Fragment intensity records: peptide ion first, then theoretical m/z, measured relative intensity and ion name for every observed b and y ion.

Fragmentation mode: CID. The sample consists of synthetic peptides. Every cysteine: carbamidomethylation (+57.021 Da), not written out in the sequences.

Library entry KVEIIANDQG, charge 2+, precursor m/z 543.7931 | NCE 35
#1 204.10[40] "y2"
#2 228.17[80] "b2"
#3 319.12[80] "y3"
#4 327.71[10] "b6++"
#5 357.21[110] "b3"
#6 433.17[200] "y4"
#7 442.25[140] "b8++"
#8 470.30[400] "b4"
#9 504.20[630] "y5"
#10 506.28[340] "b9++"
#11 583.38[1000] "b5"
#12 617.29[290] "y6"
#13 654.42[360] "b6"
#14 730.37[130] "y7"
#15 768.46[220] "b7"
#16 859.42[40] "y8"
#17 883.49[140] "b8"

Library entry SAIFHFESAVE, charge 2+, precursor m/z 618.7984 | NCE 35
#1 247.13[200] "y2"
#2 272.16[30] "b3"
#3 318.17[20] "y3"
#4 405.20[100] "y4"
#5 409.69[10] "y7++"
#6 416.70[10] "b7++"
#7 419.23[20] "b4"
#8 460.22[40] "b8++"
#9 483.22[10] "y8++"
#10 495.74[400] "b9++"
#11 534.24[60] "y5"
#12 539.76[80] "y9++"
#13 545.27[960] "b10++"
#14 556.29[60] "b5"
#15 575.28[120] "y10++"
#16 681.31[30] "y6"
#17 703.36[40] "b6"
#18 818.37[80] "y7"
#19 832.40[310] "b7"
#20 919.43[110] "b8"
#21 965.44[80] "y8"
#22 990.47[950] "b9"
#23 1078.52[30] "y9"
#24 1089.54[1000] "b10"

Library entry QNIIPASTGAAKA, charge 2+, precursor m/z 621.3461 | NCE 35
#1 243.11[10] "b2"
#2 338.68[20] "y8++"
#3 356.19[160] "b3"
#4 417.25[20] "y5"
#5 469.28[380] "b4"
#6 518.29[20] "y6"
#7 576.82[30] "b12++"
#8 605.33[20] "y7"
#9 676.36[10] "y8"
#10 724.40[10] "b7"
#11 773.42[1000] "y9"
#12 886.50[60] "y10"
#13 953.51[20] "b10"
#14 1024.54[40] "b11"

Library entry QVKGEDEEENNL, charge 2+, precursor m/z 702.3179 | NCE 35
#1 228.13[110] "b2"
#2 246.14[60] "y2"
#3 356.23[50] "b3"
#4 360.19[80] "y3"
#5 413.25[20] "b4"
#6 489.23[60] "y4"
#7 542.29[240] "b5"
#8 579.75[110] "b10++"
#9 588.75[40] "y10++"
#10 618.27[130] "y5"
#11 636.77[1000] "b11++"
#12 638.29[230] "y11++"
#13 657.32[260] "b6"
#14 747.32[100] "y6"
#15 786.36[270] "b7"
#16 862.34[90] "y7"
#17 915.41[250] "b8"
#18 991.39[10] "y8"
#19 1044.45[250] "b9"
#20 1048.41[180] "y9"
#21 1158.49[230] "b10"
#22 1176.50[290] "y10"
#23 1272.53[20] "b11"

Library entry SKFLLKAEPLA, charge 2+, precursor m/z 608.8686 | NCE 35
#1 203.14[40] "y2"
#2 216.13[160] "b2"
#3 300.19[250] "y3"
#4 363.20[110] "b3"
#5 429.23[30] "y4"
#6 476.29[180] "b4"
#7 500.27[50] "y5"
#8 507.80[130] "b9++"
#9 564.34[1000] "b10++"
#10 565.35[30] "y10++"
#11 589.37[210] "b5"
#12 628.37[200] "y6"
#13 717.47[120] "b6"
#14 741.45[270] "y7"
#15 788.50[90] "b7"
#16 854.53[280] "y8"
#17 917.55[340] "b8"
#18 1001.60[580] "y9"
#19 1014.60[30] "b9"

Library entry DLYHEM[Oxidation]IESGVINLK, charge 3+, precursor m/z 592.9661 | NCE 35
#1 187.62[77] "y3++"
#2 229.12[179] "b2"
#3 244.17[128] "y4++"
#4 260.20[103] "y2"
#5 293.70[77] "y5++"
#6 322.21[26] "y6++"
#7 329.65[51] "b5++"
#8 365.73[128] "y7++"
#9 374.24[179] "y3"
#10 392.18[128] "b3"
#11 403.16[128] "b6++"
#12 430.25[128] "y8++"
#13 459.70[308] "b7++"
#14 486.79[308] "y9++"
#15 487.32[615] "y4"
#16 524.23[1000] "b8++"
#17 529.24[513] "b4"
#18 560.31[846] "y10++"
#19 567.74[692] "b9++"
#20 586.39[205] "y5"
#21 624.83[128] "y11++"
#22 643.41[436] "y6"
#23 645.79[333] "b11++"
#24 658.28[205] "b5"
#25 693.36[231] "y12++"
#26 702.33[333] "b12++"
#27 730.45[974] "y7"
#28 759.35[256] "b13++"
#29 774.89[615] "y13++"
#30 805.32[333] "b6"
#31 815.89[256] "b14++"
#32 831.43[77] "y14++"
#33 859.49[333] "y8"
#34 918.40[205] "b7"
#35 972.57[103] "y9"
#36 1047.45[77] "b8"
#37 1191.50[26] "b10"

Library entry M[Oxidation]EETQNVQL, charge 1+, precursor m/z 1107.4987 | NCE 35
#1 406.13[50] "b3"
#2 473.27[20] "y4"
#3 507.18[40] "b4"
#4 601.33[50] "y5"
#5 635.23[100] "b5"
#6 702.38[90] "y6"
#7 749.28[170] "b6"
#8 831.42[430] "y7"
#9 848.35[1000] "b7"
#10 976.40[310] "b8"

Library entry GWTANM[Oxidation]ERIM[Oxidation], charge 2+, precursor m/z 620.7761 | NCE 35
#1 244.11[194] "b2"
#2 279.14[278] "y2"
#3 345.16[139] "b3"
#4 413.18[167] "y6++"
#5 416.19[83] "b4"
#6 435.24[444] "y3"
#7 448.70[83] "y7++"
#8 481.71[83] "b8++"
#9 499.23[1000] "y8++"
#10 530.24[83] "b5"
#11 538.25[111] "b9++"
#12 564.28[556] "y4"
#13 592.27[139] "y9++"
#14 677.27[111] "b6"
#15 711.32[222] "y5"
#16 806.31[111] "b7"
#17 825.36[667] "y6"
#18 896.40[500] "y7"
#19 962.41[361] "b8"
#20 997.44[389] "y8"
#21 1075.50[444] "b9"

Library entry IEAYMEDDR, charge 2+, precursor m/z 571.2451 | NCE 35
#1 175.12[20] "y1"
#2 243.13[330] "b2"
#3 290.15[70] "y2"
#4 314.17[150] "b3"
#5 405.17[50] "y3"
#6 450.18[40] "y7++"
#7 477.23[100] "b4"
#8 514.70[30] "y8++"
#9 534.22[180] "y4"
#10 608.27[60] "b5"
#11 665.26[370] "y5"
#12 737.32[20] "b6"
#13 828.32[300] "y6"
#14 852.34[60] "b7"
#15 899.36[1000] "y7"
#16 967.37[20] "b8"
#17 1028.40[60] "y8"

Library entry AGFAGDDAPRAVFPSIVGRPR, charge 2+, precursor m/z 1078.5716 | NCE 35
#1 726.43[40] "y13++"
#2 761.95[1000] "y14++"
#3 802.34[60] "b9"
#4 819.47[940] "y15++"
#5 864.94[20] "b18++"
#6 881.53[20] "y8"
#7 941.01[10] "y18++"
#8 942.99[80] "b19++"
#9 958.44[20] "b10"
#10 991.52[300] "b20++"
#11 1014.54[20] "y19++"
#12 1028.60[10] "y9"
#13 1029.47[20] "b11"
#14 1043.05[10] "y20++"
#15 1128.54[10] "b12"
#16 1198.71[30] "y11"
#17 1275.61[20] "b13"